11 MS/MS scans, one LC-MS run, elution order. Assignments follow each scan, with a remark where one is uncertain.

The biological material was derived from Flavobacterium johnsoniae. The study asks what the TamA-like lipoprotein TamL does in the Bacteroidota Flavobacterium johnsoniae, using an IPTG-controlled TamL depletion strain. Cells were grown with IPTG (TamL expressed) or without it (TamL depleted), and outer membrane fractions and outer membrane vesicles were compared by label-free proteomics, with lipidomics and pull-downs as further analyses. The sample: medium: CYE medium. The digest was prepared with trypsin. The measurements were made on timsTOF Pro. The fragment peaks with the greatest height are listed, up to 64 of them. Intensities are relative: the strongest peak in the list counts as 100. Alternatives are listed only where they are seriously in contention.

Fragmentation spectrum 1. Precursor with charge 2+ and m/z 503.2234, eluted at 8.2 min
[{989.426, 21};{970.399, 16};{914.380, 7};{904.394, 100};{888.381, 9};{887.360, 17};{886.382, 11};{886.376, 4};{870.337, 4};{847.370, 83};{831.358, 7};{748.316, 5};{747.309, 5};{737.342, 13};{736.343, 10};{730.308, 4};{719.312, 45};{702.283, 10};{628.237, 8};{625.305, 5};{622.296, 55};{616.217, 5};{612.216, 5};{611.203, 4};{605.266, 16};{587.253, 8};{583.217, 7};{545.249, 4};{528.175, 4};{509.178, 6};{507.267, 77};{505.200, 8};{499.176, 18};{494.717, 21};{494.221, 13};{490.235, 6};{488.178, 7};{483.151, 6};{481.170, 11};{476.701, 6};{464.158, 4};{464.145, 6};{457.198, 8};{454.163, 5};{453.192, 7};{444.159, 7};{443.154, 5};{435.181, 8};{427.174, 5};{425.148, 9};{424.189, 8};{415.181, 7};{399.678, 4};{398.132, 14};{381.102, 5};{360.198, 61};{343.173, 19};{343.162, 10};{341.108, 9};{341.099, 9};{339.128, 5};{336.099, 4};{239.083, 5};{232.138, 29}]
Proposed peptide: TGQN(-nh3)DFQGR
Confidence: moderate
Next best: none found
Precursor neutral mass: 1004.432 Da
Annotated peaks:
232.138  y(2)
341.108  int(QN(-nh3)D)
343.173  y(3)-NH3
360.198  y(3)
398.132  int(GQN(-nh3)D)
415.181  y(7)-H2O^2
424.189  y(7)^2
481.170  b(5)-H2O
488.178  int(QN(-nh3)DF)
490.235  y(4)-NH3
494.221  p-H2O^2
494.717  p-NH3^2
499.176  b(5)
507.267  y(4)
605.266  y(5)-NH3
622.296  y(5)
628.237  b(6)-H2O
702.283  y(6)-NH3
719.312  y(6)
847.370  y(7)
886.382  y(8)-H2O
887.360  y(8)-NH3
904.394  y(8)

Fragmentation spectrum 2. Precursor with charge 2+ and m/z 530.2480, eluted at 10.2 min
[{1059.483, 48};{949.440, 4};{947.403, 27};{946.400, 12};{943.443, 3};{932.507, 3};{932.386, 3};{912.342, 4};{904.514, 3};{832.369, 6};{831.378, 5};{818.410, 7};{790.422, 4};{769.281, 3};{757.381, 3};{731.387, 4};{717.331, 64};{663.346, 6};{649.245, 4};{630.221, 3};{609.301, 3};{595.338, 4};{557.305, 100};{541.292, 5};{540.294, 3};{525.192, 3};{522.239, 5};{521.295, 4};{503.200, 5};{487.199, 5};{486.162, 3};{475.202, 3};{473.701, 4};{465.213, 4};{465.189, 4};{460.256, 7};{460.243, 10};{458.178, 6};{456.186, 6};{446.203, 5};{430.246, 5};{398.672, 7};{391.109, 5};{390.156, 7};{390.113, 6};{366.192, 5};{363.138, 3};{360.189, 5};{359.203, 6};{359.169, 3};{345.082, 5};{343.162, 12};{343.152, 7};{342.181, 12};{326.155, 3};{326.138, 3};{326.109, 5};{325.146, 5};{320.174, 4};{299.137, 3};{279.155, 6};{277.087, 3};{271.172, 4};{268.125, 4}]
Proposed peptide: LN(deam)NC(cam)PTSPR
Confidence: high
Next best: LNN(deam)C(cam)PTSPR, very low
Localization is not certain.
Modifications: deamidation on N2 and carbamidomethylation on C4; Error: -0.0 ppm; Intensity explained: 56%; Precursor neutral mass: 1058.481 Da
Annotated peaks, assuming the first:
279.155  y(5)^2
325.146  b(3)-H2O
326.138  b(3)-NH3
342.181  y(3)-NH3
343.162  b(3)
359.169  y(6)^2
359.203  y(3)
460.256  y(4)
465.189  y(8)-NH3^2
473.701  y(8)^2
486.162  b(4)-NH3
503.200  b(4)
557.305  y(5)
717.331  y(6)
831.378  y(7)
946.400  y(8)
1059.483  p

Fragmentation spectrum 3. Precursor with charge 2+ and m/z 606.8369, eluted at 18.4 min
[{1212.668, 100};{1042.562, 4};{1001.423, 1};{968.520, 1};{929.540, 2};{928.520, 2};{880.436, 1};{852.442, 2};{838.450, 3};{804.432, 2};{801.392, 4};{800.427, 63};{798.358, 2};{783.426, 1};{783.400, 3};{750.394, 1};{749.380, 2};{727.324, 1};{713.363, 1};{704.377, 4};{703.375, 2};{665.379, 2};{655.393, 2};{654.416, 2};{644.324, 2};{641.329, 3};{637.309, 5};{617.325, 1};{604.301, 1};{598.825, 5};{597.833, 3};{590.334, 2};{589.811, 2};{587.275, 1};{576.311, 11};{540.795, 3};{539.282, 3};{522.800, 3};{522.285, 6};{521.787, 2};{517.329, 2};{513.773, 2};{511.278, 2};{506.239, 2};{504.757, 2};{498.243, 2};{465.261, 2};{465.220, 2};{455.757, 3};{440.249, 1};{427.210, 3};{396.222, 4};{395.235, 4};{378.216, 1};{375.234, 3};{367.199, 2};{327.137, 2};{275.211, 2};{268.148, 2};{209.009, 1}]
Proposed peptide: GLNKPVNDLSR
Confidence: very high
Next best: none found
Modifications: none; Error: -2.5 ppm; Intensity explained: 66%; Precursor neutral mass: 1211.659 Da
Annotated peaks:
375.234  y(3)
395.235  b(4)-H2O
396.222  b(4)-NH3
455.757  y(8)-H2O^2
521.787  y(9)^2
539.282  int(PVNDL)
587.275  y(5)-NH3
597.833  p-H2O^2
604.301  y(5)
703.375  y(6)
783.400  y(7)-NH3
800.427  y(7)
838.450  b(8)
928.520  y(8)
1042.562  y(9)
1212.668  p

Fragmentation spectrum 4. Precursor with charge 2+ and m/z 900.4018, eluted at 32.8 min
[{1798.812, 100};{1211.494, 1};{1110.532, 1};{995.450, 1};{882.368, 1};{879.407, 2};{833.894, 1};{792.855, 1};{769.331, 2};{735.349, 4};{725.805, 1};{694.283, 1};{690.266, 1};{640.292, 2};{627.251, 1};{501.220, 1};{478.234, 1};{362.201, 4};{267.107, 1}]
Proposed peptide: TNDPFDKNVQ(deam)YDSAGK
Confidence: high
Next best: none found
Modifications: deamidation on Q10; Error: -6.6 ppm; Intensity explained: 12%; Precursor neutral mass: 1798.789 Da
Annotated peaks:
362.201  y(4)
640.292  y(6)
690.266  b(6)
735.349  y(13)^2
769.331  y(7)
792.855  y(14)^2
1110.532  y(10)

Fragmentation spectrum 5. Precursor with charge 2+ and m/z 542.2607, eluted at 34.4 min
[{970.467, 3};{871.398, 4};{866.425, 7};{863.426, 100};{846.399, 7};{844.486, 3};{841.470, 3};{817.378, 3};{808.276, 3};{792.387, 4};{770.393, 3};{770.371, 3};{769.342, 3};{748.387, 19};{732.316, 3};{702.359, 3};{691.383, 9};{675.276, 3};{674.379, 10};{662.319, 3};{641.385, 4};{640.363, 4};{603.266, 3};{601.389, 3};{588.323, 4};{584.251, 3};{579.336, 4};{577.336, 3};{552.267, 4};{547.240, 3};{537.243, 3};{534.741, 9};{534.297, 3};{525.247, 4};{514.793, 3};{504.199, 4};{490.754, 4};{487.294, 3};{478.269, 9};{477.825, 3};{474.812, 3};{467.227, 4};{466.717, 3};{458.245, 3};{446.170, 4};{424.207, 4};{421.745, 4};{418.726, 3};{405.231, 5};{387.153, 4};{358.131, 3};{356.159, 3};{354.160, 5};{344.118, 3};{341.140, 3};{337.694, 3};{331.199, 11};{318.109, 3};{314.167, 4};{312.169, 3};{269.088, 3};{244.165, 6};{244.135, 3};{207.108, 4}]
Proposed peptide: GYN(deam)GNVFSPK
Confidence: high
Next best: none found
Modifications: deamidation on N3; Error: +3.3 ppm; Intensity explained: 47%; Precursor neutral mass: 1082.507 Da
Annotated peaks:
244.165  y(2)
314.167  y(3)-NH3
318.109  b(3)-H2O
331.199  y(3)
478.269  y(4)
577.336  y(5)
691.383  y(6)
748.387  y(7)
846.399  y(8)-NH3
863.426  y(8)

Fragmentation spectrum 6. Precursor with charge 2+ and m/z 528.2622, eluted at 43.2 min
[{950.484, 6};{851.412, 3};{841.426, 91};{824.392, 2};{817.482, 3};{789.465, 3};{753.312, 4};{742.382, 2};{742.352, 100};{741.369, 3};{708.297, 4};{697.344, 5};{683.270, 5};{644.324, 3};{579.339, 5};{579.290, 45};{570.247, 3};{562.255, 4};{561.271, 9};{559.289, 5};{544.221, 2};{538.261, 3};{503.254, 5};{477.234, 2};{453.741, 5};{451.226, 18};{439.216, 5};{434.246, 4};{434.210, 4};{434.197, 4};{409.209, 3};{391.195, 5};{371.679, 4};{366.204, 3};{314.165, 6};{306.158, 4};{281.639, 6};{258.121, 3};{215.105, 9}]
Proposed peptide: DVVYQFQ(deam)R
Confidence: high
Next best: none found
Modifications: deamidation on Q7; Error: +1.4 ppm; Intensity explained: 74%; Precursor neutral mass: 1054.510 Da
Annotated peaks:
215.105  b(2)
281.639  y(4)-NH3^2
314.165  b(3)
371.679  y(5)^2
391.195  int(VYQ)
434.210  y(3)-NH3
451.226  y(3)
477.234  b(4)
562.255  y(4)-NH3
579.290  y(4)
742.352  y(5)
824.392  y(6)-NH3
841.426  y(6)

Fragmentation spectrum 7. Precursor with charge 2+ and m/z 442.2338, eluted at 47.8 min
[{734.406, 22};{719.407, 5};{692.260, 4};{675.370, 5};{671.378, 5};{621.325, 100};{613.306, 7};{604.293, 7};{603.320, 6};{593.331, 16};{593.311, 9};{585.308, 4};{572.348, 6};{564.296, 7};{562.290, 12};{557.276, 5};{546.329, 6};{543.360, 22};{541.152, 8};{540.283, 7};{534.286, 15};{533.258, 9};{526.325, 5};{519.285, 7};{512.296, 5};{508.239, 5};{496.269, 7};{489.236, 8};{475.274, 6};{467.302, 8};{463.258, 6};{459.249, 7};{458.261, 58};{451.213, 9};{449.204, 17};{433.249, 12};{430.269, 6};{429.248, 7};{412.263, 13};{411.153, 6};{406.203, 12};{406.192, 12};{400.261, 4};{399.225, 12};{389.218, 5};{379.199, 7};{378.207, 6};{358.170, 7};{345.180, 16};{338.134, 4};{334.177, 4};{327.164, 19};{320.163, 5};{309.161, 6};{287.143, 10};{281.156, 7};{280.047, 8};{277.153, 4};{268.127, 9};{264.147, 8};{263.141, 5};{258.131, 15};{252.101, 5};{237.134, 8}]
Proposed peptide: SKEIYLM
Confidence: moderate
Next best: none found
Precursor neutral mass: 882.453 Da
Annotated peaks:
263.141  y(2)
327.164  b(3)-H2O
345.180  b(3)
430.269  a(4)
458.261  b(4)
519.285  int(EIYL)
593.331  a(5)
603.320  b(5)-H2O
604.293  b(5)-NH3
621.325  b(5)
734.406  b(6)

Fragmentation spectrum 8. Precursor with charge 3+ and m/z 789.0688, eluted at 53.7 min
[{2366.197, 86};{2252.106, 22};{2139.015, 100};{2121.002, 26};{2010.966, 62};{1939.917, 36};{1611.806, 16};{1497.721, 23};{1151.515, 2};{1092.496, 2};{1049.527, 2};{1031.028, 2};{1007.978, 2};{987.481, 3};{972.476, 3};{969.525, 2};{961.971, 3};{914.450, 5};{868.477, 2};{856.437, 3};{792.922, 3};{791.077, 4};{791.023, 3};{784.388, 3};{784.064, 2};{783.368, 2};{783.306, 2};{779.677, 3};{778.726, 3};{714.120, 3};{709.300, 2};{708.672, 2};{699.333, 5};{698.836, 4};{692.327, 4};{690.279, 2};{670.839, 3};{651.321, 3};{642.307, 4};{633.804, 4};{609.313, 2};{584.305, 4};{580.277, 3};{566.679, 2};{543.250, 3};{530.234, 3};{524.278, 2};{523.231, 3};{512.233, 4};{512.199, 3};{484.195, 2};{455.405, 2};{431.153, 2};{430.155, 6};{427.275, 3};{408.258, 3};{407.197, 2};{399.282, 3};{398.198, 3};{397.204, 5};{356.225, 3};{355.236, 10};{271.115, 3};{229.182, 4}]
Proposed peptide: LLQADDVITNN(deam)GKTVNGVDYSK
Confidence: moderate
Next best: LLQADDVITN(deam)NGKTVNGVDYSK, very low
Localization is not certain.
Precursor neutral mass: 2364.185 Da
Annotated peaks, assuming the first:
355.236  b(3)
397.204  y(3)
408.258  b(4)-H2O
430.155  int(QADD)
512.233  y(4)
524.278  b(5)-NH3
584.305  y(11)^2
698.836  y(13)^2
699.333  y(13)^2 M+1
868.477  b(8)
969.525  b(9)
1497.721  y(14)
1939.917  y(18)
2010.966  y(19)
2121.002  y(20)-H2O
2139.015  y(20)
2252.106  y(21)

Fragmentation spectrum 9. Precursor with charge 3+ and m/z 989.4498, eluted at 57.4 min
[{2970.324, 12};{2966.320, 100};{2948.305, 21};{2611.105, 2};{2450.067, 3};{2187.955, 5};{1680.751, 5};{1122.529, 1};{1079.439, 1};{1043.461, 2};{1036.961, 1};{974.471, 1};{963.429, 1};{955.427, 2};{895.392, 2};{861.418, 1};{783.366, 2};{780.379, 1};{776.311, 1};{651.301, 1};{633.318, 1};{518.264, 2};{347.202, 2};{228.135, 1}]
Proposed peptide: VQKPEYDNFTGTNADGSTFDFNGNTAR
Confidence: high
Next best: none found
Modifications: none; Error: +5.4 ppm; Intensity explained: 71%; Precursor neutral mass: 2965.328 Da
Annotated peaks:
228.135  b(2)
347.202  y(3)
518.264  y(5)
783.366  b(14)^2
963.429  b(18)^2
974.471  b(8)
1036.961  b(19)^2
1680.751  b(15)
2187.955  b(20)
2611.105  y(24)
2966.320  p

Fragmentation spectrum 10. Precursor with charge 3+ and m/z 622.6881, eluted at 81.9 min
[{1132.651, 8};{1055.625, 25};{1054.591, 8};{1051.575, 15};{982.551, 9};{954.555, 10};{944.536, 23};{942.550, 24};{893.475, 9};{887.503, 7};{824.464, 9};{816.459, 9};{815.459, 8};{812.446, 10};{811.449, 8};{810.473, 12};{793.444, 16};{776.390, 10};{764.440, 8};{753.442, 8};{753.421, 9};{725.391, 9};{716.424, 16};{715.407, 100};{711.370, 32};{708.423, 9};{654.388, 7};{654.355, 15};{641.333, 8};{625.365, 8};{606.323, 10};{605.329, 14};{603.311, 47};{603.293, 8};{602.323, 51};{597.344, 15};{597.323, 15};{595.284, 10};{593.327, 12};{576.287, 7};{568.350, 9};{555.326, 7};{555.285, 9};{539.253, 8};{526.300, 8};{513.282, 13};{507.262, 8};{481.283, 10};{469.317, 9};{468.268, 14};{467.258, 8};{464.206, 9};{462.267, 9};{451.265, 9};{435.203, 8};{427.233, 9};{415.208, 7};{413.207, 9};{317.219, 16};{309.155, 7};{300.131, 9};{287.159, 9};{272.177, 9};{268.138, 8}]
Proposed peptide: GAGIGAVAGGVIGAVLGNNLGK at M+1
Confidence: moderate
Next best: none found
Precursor neutral mass: 1865.042 Da (M+1 peak)
Annotated peaks:
317.219  y(3)
427.233  b(6)
526.300  b(7)
597.344  b(8)
602.323  y(6)
654.355  b(9)
711.370  b(10)
715.407  y(7)
942.550  y(10)
1051.575  b(14)
1055.625  y(11)
1132.651  b(15)-H2O

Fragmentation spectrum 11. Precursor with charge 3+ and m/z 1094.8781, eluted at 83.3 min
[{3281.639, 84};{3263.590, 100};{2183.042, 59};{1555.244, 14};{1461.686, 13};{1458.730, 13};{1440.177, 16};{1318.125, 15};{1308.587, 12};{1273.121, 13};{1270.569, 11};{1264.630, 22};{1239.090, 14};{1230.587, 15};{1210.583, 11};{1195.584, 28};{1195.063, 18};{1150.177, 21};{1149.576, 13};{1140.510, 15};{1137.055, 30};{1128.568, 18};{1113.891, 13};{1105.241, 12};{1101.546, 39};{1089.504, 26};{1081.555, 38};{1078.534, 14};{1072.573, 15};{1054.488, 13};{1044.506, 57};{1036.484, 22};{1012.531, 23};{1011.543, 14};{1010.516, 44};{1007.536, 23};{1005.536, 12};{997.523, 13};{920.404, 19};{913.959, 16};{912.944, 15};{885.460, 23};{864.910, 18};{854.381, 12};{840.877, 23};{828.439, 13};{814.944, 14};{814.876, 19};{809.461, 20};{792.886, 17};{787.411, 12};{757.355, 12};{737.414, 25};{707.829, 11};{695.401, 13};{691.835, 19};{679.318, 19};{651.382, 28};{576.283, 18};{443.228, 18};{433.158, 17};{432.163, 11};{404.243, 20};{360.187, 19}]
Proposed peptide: DMNAGSVHTLIMSGVN(deam)PVYTLADSASFVSGLK
Confidence: high
Next best: none found
Modifications: deamidation on N16; Error: +5.4 ppm; Intensity explained: 28%; Precursor neutral mass: 3281.612 Da
Annotated peaks:
404.243  y(4)
432.163  b(4)
679.318  b(13)^2
707.829  b(14)^2
737.414  y(7)
757.355  b(15)^2
814.876  b(16)^2
854.381  b(17)-H2O^2
885.460  y(17)^2
912.944  b(18)^2
1010.516  y(10)
1036.484  b(20)-NH3^2
1081.555  y(11)
1101.546  b(21)^2
1137.055  b(22)^2
1270.569  b(12)
1308.587  b(26)-NH3^2
1440.177  b(28)^2
1458.730  y(14)